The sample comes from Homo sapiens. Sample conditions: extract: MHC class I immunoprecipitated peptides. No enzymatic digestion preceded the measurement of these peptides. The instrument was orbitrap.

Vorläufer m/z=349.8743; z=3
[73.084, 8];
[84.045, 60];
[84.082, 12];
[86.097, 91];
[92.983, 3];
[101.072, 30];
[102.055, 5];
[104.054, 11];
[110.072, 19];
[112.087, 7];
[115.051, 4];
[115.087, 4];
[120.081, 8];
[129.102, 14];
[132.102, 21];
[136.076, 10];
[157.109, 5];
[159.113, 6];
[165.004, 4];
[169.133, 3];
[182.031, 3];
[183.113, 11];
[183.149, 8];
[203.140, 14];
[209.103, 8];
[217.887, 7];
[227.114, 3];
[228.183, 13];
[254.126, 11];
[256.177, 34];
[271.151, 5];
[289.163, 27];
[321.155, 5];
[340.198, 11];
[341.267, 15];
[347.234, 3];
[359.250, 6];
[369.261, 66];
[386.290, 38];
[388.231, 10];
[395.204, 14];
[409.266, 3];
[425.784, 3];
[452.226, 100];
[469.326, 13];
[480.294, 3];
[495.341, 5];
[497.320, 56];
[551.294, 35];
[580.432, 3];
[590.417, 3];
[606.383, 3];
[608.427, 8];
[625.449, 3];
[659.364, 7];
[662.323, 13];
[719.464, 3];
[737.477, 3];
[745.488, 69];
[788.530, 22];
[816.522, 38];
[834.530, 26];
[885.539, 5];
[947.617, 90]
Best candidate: RVLQVGGRY
Match confidence: firm, 99%
Modifications: none
Formula: C46H78N16O12
Calculated mass: 1046.5985 Da
Precursor error: +2.4 ppm
Intensity explained: 49%
Backbone bonds with an ion: 5 of 8
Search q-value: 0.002
Neutral mass: 1046.601 Da
Order taken from the database: R1-V2, G7-Y9
Fragment matches: 395.204 y3, 452.226 y4, 551.294 y5, 256.177 b2, 369.261 b3, 497.320 b4, 321.155 y2-NH3, 662.323 y6-NH3, 480.294 b4-NH3, 228.183 a2, 341.267 a3, 469.326 a4, 271.151 internal-GGR, 84.045 Imm-Q-NH3, 86.097 Imm-L/I, 101.072 Imm-Q, 112.087 Imm-R-NH3, 136.076 Imm-Y